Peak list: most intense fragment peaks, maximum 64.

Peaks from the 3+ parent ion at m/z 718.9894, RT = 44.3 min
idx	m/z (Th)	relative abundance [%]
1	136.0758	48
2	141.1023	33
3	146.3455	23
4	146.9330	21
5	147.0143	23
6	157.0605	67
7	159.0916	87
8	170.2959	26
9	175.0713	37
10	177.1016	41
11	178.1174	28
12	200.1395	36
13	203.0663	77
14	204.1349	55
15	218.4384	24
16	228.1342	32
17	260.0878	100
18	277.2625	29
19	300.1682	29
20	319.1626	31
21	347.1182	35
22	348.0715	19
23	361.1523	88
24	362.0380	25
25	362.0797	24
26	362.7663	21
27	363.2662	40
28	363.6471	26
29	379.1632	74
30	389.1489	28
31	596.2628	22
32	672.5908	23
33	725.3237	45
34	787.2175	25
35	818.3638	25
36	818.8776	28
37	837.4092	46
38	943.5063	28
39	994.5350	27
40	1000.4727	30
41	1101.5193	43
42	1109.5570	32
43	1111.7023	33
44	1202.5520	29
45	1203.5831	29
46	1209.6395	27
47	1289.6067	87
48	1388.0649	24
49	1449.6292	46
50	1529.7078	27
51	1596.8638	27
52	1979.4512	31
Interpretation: SDGFLWC[Carbamidomethyl]STTYNFEKDGK [very strong]
Molecular formula: C96H135N23O32S | Calculated mass: 2153.9364 Da | Mass error: +4.6 ppm | Protein match: 72 kDa type IV collagenase (Mmp2, P33434) | Location: 253-270 | Taxon: Mus musculus
Fragment assignments:
immonium Y	136.0758
immonium W	159.0916
a2	175.0713
b2	203.0663
y2	204.1349
b3	260.0878
LW internal	300.1682
y3	319.1626
WC[Carbamidomethyl] internal	347.1182
TYN-H2O internal	361.1523
TYN internal	379.1632
b4-H2O	389.1489
y12²⁺	725.3237
y13²⁺	818.3638
y7	837.4092
y8	1000.4727
y9	1101.5193
y10	1202.5520
y11	1289.6067
y12	1449.6292

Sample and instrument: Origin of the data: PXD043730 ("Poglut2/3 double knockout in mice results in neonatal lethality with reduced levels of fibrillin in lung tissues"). Origin (species): Mus musculus. The study tests how loss of POGLUT2/3-mediated O-glucosylation affects fibrillins and other extracellular matrix proteins in mice. Primary fibroblasts from Poglut2/3 double knockout and wild-type mice were cultured, and conditioned medium and deposited extracellular matrix were analysed by glycoproteomics and label-free proteomics. enzyme=trypsin. Tandem mass spectra were obtained on Q Exactive by means of HCD fragmentation.